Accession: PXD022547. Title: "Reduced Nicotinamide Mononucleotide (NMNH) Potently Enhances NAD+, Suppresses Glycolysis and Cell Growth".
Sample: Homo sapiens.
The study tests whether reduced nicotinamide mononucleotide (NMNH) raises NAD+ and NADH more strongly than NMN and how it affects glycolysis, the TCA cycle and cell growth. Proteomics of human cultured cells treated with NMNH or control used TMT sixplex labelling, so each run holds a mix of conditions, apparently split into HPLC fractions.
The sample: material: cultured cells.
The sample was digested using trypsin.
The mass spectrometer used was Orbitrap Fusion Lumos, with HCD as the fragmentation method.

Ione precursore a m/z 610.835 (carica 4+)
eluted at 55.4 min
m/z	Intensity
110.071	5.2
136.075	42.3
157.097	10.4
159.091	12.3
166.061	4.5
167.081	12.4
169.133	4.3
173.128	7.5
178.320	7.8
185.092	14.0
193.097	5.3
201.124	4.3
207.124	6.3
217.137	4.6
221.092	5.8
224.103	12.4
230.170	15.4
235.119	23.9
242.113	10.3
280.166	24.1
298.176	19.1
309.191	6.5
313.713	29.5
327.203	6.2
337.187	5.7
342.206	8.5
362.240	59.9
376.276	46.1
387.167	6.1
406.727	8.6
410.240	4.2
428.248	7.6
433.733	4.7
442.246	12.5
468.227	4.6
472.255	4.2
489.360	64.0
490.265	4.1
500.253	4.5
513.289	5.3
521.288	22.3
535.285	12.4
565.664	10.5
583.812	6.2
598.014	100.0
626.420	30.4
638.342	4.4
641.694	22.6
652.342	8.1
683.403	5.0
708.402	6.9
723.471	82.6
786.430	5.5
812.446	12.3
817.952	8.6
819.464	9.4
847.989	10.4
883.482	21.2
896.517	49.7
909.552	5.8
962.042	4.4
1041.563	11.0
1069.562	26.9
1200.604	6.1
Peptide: YGPSLMPGGNK[+229.1629]EAWPHIK[+229.1629] 0.99
PTMs: a TMT 6/10/11-plex tag on K11 and a TMT 6/10/11-plex tag on K18; Explained intensity: 76%; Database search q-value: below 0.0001; From protein: 6-phosphogluconate dehydrogenase, decarboxylating (PGD, P52209)
Explained peaks: [(110.071, "immonium H"), (136.075, "immonium Y"), (157.097, "PS-CO internal"), (159.091, "immonium W"), (167.081, "PS-H2O internal"), (173.128, "SL-CO internal"), (185.092, "PS internal"), (193.097, "a2"), (201.124, "SL internal"), (207.124, "PH-CO internal"), (221.092, "b2"), (224.103, "GPS-H2O internal"), (230.170, "whole tag"), (235.119, "PH internal"), (242.113, "GPS internal"), (280.166, "PSL-H2O internal"), (298.176, "PSL internal"), (313.713, "y3(2+)"), (362.240, "y4(2+)"), (376.276, "y1"), (387.167, "b4-H2O"), (489.360, "y2"), (500.253, "b5-H2O"), (565.664, "y11(3+)"), (598.014, "y12(3+)"), (626.420, "y3"), (641.694, "y13(3+)"), (683.403, "PGGNK[+229.1629] internal"), (708.402, "y15(3+)"), (723.471, "y4"), (812.446, "PGGNK[+229.1629]E internal"), (847.989, "y11(2+)"), (896.517, "y12(2+)"), (909.552, "y5"), (962.042, "y13(2+)")]